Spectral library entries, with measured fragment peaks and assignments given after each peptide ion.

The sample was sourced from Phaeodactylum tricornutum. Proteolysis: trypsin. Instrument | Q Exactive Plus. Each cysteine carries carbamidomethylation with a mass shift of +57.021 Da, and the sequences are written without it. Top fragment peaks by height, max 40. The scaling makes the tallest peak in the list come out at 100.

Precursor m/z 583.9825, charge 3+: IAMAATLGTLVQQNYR
129.102 11
136.075 18 Y immonium
157.133 36 a2
175.089 10 int(AM-28)
175.118 37 y1
185.092 12
185.128 35 b2
185.164 9
187.143 17 int(TL-28)
203.084 14 int(AM)
213.086 15
215.138 11 int(TL)
226.118 11
254.149 15
274.120 15 int(AMA)
288.201 10
316.167 9 b3
338.181 13 y2
345.667 14
354.143 9
357.158 10
452.223 22 y3
470.239 10
541.274 15 b6-18
563.259 9 y4-17
580.281 47 y4
690.330 10
691.315 26 y5-17
696.355 8
697.354 13
708.339 100 y5
807.407 66 y6
812.429 12 b9-18
883.452 15
884.454 18
920.490 16 y7
955.493 11
1021.539 9 y8
1060.545 12 y9-18
1078.560 26 y9
Assignment confidence: 99%

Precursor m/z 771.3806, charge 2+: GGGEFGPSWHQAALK
110.071 19 H immonium
120.081 28 F immonium
127.087 7
129.102 57 y1-18
130.086 18 y1-17
136.075 24
143.117 21
147.112 30 y1
159.076 11
172.071 6 b3
175.119 22
181.096 7
185.128 7
187.071 16
200.139 7
204.133 6
212.102 9
244.092 8 int(GGE)
260.195 8 y2
272.172 11
273.118 7 a4
301.113 10 b4
375.199 8
387.131 7
519.278 7 y9^2
530.325 6 y5
547.779 9
586.293 17
591.215 8
608.239 7
625.265 7
667.382 10 y6
736.336 12
737.320 18
753.363 57
754.345 100
948.450 6
1037.543 16 y9
1094.571 17 y10
1095.554 10
Assignment confidence: 99%

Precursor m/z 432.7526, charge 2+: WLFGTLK
70.066 13
72.081 20
84.081 15 K-17 immonium
86.097 100 L/I immonium
98.984 28
115.086 32
120.080 40 F immonium
129.102 27 y1-18
130.065 15
130.086 15 y1-17
132.080 21
143.081 13
147.112 32 y1
157.133 7
159.091 64 W immonium
170.059 65
175.118 11
187.086 9
187.107 20
193.096 18
200.142 14
210.949 6
233.164 8
255.148 31
260.196 20 y2
272.175 37 a2
283.143 9
288.132 8 int(FGT-18)
289.160 11
306.144 17 int(FGT)
330.180 7
361.242 7 y3
401.218 10
418.264 13 y4
461.314 7
484.322 7
565.331 28 y5
608.381 11
678.414 18 y6
721.463 6
Assignment confidence: 99%